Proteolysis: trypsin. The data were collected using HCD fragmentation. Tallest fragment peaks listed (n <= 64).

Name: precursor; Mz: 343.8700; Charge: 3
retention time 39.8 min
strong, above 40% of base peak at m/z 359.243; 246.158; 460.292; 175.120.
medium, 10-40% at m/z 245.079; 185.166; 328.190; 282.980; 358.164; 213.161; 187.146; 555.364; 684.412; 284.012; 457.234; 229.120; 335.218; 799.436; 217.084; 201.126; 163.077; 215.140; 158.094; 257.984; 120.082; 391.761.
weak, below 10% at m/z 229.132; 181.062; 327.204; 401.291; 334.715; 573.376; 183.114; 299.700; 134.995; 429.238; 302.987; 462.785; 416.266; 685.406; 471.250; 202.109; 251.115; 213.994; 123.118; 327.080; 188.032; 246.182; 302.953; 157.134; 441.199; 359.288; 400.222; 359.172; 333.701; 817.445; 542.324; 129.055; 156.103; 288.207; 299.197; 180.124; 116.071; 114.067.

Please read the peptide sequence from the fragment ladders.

The precursor sits at m/z 343.8700 with charge 3+, so the neutral mass is 1028.588 Da.

y ions, from the C-terminus, starting at water plus a proton (19.018):
y1 175.120: +156.102 = R
y2 246.158: +71.038 = A
y3 359.243: +113.085 = L/I
y4 460.292: +101.049 = T
y5 573.376: +113.084 = L/I
y7 817.445: +244.069 = a gap, perhaps D + E, or M(+15.99) + P
Gap from the last y ion to MH+: 212.15 = a gap, perhaps L/I + V

b ions: N-terminus first, starting mass one proton (1.007):
b2 213.161: +212.154 = a gap, perhaps L/I + V
b3 328.190: +115.029 = D
b4 457.234: +129.044 = E

These singly charged ions give only part of the sequence: [212.154]DELTLAR. L = Leu or Ile.

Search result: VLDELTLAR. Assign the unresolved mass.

212.154 Da is VL, whose residues add up to 212.152.
Peptide mass: 1028.587 Da (calculated).

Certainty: very likely
Interpreted peaks: 175.120: y1 +R | 246.158: y2 +A | 359.243: y3 +L | 180.124: y3²⁺ | 460.292: y4 +T | 573.376: y5 +L | 817.445: y7 +DE | 213.161: b2 +VL | 328.190: b3 +D | 457.234: b4 +E | 158.094: y1-NH3 | 229.132: y2-NH3 | 555.364: y5-H2O | 684.412: y6-H2O | 799.436: y7-H2O | 400.222: y7-H2O²⁺ | 185.166: a2 | 429.238: a4 | 187.146: int. LT-CO | 201.126: int. LD-CO | 215.140: int. LT | 217.084: int. DE-CO | 229.120: int. LD | 245.079: int. DE | 358.164: int. LDE | 471.250: int. LDEL